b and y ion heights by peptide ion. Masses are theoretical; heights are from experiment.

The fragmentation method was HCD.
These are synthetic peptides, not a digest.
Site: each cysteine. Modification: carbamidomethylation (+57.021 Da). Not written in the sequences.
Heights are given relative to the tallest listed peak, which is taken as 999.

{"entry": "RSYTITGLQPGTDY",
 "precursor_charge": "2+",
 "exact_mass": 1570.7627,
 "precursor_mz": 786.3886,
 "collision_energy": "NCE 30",
 "moz": [182.081, 297.108, 398.156, 455.177, 508.251, 552.230, 621.336, 680.289, 722.383, 779.405, 892.489, 1020.547, 1174.621, 1275.669],
 "intensity": [60, 70, 30, 20, 20, 869, 60, 20, 50, 80, 180, 999, 30, 20],
 "label": ["y1", "y2", "y3", "y4", "b4", "y5", "b5", "y6", "b6", "b7", "b8", "b9", "b11", "b12"]}

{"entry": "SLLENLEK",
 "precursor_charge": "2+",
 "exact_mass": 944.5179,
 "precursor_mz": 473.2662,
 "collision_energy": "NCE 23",
 "moz": [147.113, 201.123, 276.155, 314.207, 373.208, 429.750, 503.282, 632.325, 745.409, 858.493],
 "intensity": [30, 360, 20, 40, 110, 40, 60, 260, 999, 10],
 "label": ["y1", "b2", "y2", "b3", "y6++", "y7++", "y4", "y5", "y6", "y7"]}

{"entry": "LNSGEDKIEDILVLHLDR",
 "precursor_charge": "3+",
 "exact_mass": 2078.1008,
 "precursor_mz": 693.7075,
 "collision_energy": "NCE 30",
 "moz": [175.119, 228.134, 270.648, 290.146, 315.166, 327.190, 376.724, 403.230, 433.266, 489.808, 540.289, 551.257, 607.799, 611.843, 653.373, 664.341, 668.385, 713.875, 732.433, 744.352, 752.441, 789.946, 838.946, 865.525, 882.978, 926.494, 953.002, 978.609, 983.516, 986.479, 1093.636, 1101.506, 1214.590, 1222.679, 1327.674, 1335.763],
 "intensity": [220, 320, 300, 80, 80, 250, 260, 240, 180, 150, 779, 330, 250, 30, 999, 140, 90, 50, 200, 70, 779, 130, 40, 390, 200, 809, 30, 30, 310, 30, 70, 500, 310, 120, 140, 30],
 "label": ["y1", "b2", "y4++", "y2", "b3", "y5++", "y6++", "y3", "y7++", "y8++", "y4", "b10++", "b11++", "y10++", "y5", "b12++", "y11++", "b13++", "y12++", "b7", "y6", "y13++", "b15++", "y7", "y15++", "y16++", "b17++", "y8", "y17++", "b9", "y9", "b10", "b11", "y10", "b12", "y11"]}

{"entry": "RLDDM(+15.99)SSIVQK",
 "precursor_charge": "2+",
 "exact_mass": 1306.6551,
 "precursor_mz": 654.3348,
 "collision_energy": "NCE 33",
 "moz": [147.113, 270.192, 275.171, 324.145, 367.661, 374.240, 385.219, 411.177, 487.324, 500.246, 574.356, 647.282, 661.388, 734.314, 808.423, 821.346, 934.430, 1033.498, 1161.557],
 "intensity": [494, 45, 427, 191, 34, 337, 314, 56, 56, 651, 34, 213, 34, 146, 45, 763, 999, 651, 146],
 "label": ["y1", "b2", "y2", "b5++", "b6++", "y3", "b3", "b7++", "y4", "b4", "y5", "b5", "y6", "b6", "y7", "b7", "b8", "b9", "b10"]}

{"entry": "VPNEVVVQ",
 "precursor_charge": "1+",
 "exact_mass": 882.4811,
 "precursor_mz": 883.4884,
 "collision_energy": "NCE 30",
 "moz": [147.076, 197.128, 246.145, 311.171, 440.214, 539.282, 638.351, 737.419, 784.420],
 "intensity": [60, 70, 40, 60, 939, 999, 659, 120, 50],
 "label": ["y1", "b2", "y2", "b3", "b4", "b5", "b6", "b7", "y7"]}